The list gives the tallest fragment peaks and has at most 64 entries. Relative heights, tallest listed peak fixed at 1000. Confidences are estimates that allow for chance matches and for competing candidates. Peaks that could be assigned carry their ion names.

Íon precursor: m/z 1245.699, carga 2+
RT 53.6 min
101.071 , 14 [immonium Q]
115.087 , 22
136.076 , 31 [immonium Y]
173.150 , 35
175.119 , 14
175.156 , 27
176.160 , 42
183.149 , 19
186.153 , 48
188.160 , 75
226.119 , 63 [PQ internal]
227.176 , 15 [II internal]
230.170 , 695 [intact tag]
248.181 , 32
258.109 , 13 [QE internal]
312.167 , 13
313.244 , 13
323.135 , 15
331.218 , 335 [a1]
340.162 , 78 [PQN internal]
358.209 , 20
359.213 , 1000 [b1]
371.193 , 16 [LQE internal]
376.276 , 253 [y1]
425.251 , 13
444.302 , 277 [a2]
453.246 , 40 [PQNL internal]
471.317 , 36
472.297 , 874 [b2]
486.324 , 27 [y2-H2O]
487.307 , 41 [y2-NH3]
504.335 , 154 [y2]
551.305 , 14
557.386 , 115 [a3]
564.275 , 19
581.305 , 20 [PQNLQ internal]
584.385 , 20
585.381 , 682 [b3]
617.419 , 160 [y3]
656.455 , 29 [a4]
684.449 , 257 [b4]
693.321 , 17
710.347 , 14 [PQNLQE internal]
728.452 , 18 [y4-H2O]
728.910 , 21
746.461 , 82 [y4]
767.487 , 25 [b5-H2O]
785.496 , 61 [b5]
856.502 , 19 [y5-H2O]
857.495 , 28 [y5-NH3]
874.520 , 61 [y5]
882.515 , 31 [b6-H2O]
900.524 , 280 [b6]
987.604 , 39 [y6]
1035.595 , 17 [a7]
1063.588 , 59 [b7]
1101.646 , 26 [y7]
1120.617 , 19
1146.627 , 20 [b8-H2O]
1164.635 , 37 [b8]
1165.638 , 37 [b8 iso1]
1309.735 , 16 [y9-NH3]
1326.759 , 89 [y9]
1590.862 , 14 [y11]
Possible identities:
1. [+229.1629]-EIIVTDYTPQNLQELQK[+229.1629] (confidence 0.99)
Modifications: a TMT 6/10/11-plex tag on the N-terminus and a TMT 6/10/11-plex tag on K17
Elemental formula: C106[13C]8H186N24[15N]2O35
Intensity explained: 92%
Bonds covered: 15 of 16
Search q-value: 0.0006
Protein match: Indolethylamine N-methyltransferase (Inmt, P40936)
Observed mass: 2489.383 Da
Residues whose order the peaks leave open: P9-Q10

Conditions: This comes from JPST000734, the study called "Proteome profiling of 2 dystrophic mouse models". The material is from Mus musculus. The sample: strain: C57BL/6 background; material: tibialis anterior muscle; health: mixed: healthy and Duchenne muscular dystrophy models; time: 80 weeks of age; multiplexed genotypes: wild type, mdx, mdx52 (3 mice each); fraction: IEF fraction 23. Enzymatic digestion was performed using trypsin. The peptide ions were fragmented by HCD; the mass spectrometer was Q Exactive.